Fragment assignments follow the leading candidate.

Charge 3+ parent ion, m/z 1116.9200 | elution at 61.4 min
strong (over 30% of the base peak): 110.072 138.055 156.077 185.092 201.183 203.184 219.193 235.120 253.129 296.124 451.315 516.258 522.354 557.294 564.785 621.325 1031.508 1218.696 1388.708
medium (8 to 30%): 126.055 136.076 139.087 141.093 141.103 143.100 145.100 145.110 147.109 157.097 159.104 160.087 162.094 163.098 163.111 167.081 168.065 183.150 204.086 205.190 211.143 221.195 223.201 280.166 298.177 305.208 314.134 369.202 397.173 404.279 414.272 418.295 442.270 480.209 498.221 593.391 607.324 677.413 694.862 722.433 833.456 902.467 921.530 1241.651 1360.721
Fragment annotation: imm(H) at 110.072 | int. PSL-H2O at 280.166 | int. DPT-H2O at 296.124 | int. PSL at 298.177 | int. DPT at 314.134 | a1 at 414.272 | b1 at 442.270 | y1 at 451.315 | b6^2 at 516.258 | y2 at 522.354 | b2 at 557.294 | b7^2 at 564.785 | y3 at 593.391 | b8^2 at 621.325 | b9^2 at 694.862 | y4 at 722.433 | b5 at 902.467 | y6 at 921.530 | b6 at 1031.508 | y9 at 1218.696 | b8 at 1241.651 | a9 at 1360.721 | b9 at 1388.708
Hits: {"[+304.2054]-HDPTFEPLFPSETTLNPSLAQEAAK[+304.2054]": 0.99}
Modifications: an iTRAQ 8-plex tag on the N-terminus and an iTRAQ 8-plex tag on K25 | Elemental formula: C137[13C]14H234N36[15N]2O47 | Error: -3.5 ppm | Explained intensity: 43% | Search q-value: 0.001 | Protein: Sushi domain-containing protein 2 (SUSD2, Q9UGT4) | Position in protein: 657-681 | Order taken from the database: P3-F5, P10-N16, P17-L19, A20-Q21

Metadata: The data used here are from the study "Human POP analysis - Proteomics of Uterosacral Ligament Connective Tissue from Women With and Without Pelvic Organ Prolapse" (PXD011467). The sample analysed here came from Homo sapiens. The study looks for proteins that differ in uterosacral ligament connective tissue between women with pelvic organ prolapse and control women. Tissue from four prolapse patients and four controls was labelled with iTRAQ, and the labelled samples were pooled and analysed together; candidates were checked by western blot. Tissue ground in liquid nitrogen, extracted in SDS/DTT/Tris buffer at 95 °C with sonication, tryptic digestion, iTRAQ labelling, LC-MS/MS on a Q Exactive. Conditions of this sample: material: uterosacral ligament connective tissue. The sample was digested using trypsin. MS/MS acquired on Q Exactive.